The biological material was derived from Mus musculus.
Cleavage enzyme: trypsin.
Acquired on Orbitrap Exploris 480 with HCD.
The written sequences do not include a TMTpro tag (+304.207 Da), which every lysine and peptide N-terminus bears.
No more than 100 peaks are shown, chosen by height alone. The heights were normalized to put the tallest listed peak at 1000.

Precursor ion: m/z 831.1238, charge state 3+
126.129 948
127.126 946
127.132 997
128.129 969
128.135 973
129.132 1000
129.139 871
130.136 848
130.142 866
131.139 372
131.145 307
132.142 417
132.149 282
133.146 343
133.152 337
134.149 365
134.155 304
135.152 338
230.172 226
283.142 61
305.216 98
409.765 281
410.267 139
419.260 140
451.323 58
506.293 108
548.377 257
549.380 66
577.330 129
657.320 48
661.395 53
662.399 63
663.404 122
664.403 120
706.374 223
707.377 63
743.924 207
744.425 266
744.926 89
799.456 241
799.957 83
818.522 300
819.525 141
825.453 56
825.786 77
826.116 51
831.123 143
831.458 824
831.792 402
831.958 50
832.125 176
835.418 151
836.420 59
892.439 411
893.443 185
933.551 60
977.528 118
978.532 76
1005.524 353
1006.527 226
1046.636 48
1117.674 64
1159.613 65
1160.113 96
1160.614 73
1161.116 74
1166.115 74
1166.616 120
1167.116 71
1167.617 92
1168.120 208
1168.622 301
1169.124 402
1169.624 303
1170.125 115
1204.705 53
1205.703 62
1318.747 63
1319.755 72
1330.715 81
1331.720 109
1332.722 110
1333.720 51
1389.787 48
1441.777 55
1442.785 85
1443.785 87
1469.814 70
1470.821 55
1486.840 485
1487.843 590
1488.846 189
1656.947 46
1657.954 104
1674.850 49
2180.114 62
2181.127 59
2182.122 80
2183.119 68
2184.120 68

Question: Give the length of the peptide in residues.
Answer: 18 residues long.

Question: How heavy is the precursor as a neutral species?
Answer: 2490.350 Da, which is the difference m/z − 1.00728 multiplied by 3.

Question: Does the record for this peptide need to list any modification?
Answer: No, none to report.

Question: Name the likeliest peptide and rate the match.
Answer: NSAEEGLPANSALDNRPK 0.99

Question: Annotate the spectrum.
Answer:
  451.323 y1
  548.377 y2
  818.522 y4
  409.765 y4^2
  933.551 y5
  1046.636 y6
  1117.674 y7
  1204.705 y8
  1318.747 y9
  1389.787 y10
  1486.840 y11
  743.924 y11^2
  1656.947 y13
  419.260 b1
  506.293 b2
  577.330 b3
  706.374 b4
  835.418 b5
  892.439 b6
  1005.524 b7
  1469.814 y11-NH3
  977.528 a7
  825.453 parent-NH3^3
  831.123 parent^3
  283.142 internal-PAN
  305.216 cleaved tag
  126.129 reporter ion
  127.126 reporter ion
  127.132 reporter ion
  128.129 reporter ion
  128.135 reporter ion
  129.132 reporter ion
  129.139 reporter ion
  130.136 reporter ion
  130.142 reporter ion
  131.139 reporter ion
  131.145 reporter ion
  132.142 reporter ion
  132.149 reporter ion
  133.146 reporter ion
  133.152 reporter ion
  134.149 reporter ion
  134.155 reporter ion
  135.152 reporter ion
  410.267 y4^2 M+1
  549.380 y2 M+1
  707.377 b4 M+1
  744.425 y11^2 M+1
  744.926 y11^2 M+2
  819.525 y4 M+1
  825.786 parent-NH3^3 M+1
  826.116 parent-NH3^3 M+2
  836.420 b5 M+1
  893.443 b6 M+1
  978.532 a7 M+1
  1006.527 b7 M+1
  1205.703 y8 M+1
  1319.755 y9 M+1
  1470.821 y11-NH3 M+1
  1487.843 y11 M+1
  1488.846 y11 M+2